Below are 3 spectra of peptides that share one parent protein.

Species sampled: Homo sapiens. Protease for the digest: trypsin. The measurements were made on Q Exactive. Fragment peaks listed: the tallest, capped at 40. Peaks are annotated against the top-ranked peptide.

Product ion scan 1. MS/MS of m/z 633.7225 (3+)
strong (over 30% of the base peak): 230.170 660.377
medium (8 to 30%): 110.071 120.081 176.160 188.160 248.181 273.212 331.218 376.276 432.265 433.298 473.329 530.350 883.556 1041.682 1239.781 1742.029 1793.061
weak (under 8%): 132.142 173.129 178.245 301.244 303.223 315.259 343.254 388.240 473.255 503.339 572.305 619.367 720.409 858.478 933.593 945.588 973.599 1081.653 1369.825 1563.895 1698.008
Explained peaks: whole tag 230.170 | a1 303.223 | b1 331.218 | y1 376.276 | b2 432.265 | y2 473.329 | a3 503.339 | y3 530.350 | b4 660.377 | b6 858.478 | y6 1041.682 | y8 1239.781
Candidates:
1. (tmt)-TTVEPTPGK(tmt)GPK(tmt): 99%

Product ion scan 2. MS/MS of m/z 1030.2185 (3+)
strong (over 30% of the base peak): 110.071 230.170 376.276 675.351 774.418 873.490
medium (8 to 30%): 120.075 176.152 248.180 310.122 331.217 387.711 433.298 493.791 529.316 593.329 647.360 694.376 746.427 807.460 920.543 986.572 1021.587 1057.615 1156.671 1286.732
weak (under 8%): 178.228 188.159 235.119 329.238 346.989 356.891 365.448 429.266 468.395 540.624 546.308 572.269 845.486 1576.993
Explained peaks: imm H 110.071 | whole tag 230.170 | internal HP 235.119 | b1 331.217 | y1 376.276 | y2 433.298 | b3 546.308 | y3 593.329 | a4 647.360 | b4 675.351 | y4 694.376 | a5 746.427 | b5 774.418 | y5 807.460 | b6 873.490 | y6 920.543 | b7 986.572 | y7 1021.587 | b8 1057.615 | b9 1156.671
Candidates:
1. (tmt)-TTNEVVLAVEFHPTDANTIITC(cam)GK(tmt): 99%

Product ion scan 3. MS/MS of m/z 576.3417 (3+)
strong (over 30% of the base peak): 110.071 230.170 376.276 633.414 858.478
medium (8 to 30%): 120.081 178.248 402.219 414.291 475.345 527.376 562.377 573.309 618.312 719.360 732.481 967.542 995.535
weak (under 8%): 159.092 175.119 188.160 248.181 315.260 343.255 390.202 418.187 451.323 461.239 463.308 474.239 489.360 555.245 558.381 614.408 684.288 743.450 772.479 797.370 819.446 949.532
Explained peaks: imm H 110.071 | whole tag 230.170 | a1 315.260 | b1 343.255 | y1 376.276 | b2 414.291 | y2 475.345 | b3 527.376 | y3 562.377 | b4 614.408 | y4 633.414 | y5 732.481 | b5 743.450 | b6 858.478 | y7-NH3 967.542 | b7 995.535
Candidates:
1. (tmt)-LAISEDHVASVK(tmt): 99%

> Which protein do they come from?
Echinoderm microtubule-associated protein-like 4 (EML4, Q9HC35).

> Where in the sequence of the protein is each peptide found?
LAISEDHVASVK (52-63), TTNEVVLAVEFHPTDANTIITCGK (407-430), TTVEPTPGKGPK (485-496).

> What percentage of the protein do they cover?
48/981 residues (5%).